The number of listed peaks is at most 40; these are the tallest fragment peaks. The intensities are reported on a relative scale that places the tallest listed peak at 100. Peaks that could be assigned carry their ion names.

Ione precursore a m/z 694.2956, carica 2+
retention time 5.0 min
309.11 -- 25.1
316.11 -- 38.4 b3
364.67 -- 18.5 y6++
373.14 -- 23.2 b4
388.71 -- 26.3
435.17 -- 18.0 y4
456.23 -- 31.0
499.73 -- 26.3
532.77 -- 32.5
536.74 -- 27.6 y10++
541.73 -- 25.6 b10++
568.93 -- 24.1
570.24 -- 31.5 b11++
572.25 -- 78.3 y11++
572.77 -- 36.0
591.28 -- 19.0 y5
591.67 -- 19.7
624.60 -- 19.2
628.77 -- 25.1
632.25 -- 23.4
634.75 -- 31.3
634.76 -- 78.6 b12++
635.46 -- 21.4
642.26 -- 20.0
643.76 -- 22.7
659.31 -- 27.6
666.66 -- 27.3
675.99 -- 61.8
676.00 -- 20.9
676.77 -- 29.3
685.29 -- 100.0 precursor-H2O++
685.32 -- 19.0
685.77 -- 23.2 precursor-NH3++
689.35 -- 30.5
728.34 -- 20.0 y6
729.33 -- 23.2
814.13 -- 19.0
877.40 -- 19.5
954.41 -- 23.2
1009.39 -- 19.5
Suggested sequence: DEAGSEAHREGET, probable, 90%
PTMs: none; Precursor error: +8.6 ppm; Bonds covered: 9 of 12; Source protein: Fibrinogen alpha chain (Fga, E9PV24); Taxon: Mus musculus; Order taken from the database: D1-E2, S5-A7

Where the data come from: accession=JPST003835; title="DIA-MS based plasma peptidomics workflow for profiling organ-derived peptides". Sample from Mus musculus. Recorded for this sample: material: plasma; extract: endogenous peptide extract. Proteolytic digestion was not part of the sample preparation. The spectra were recorded on timsTOF HT.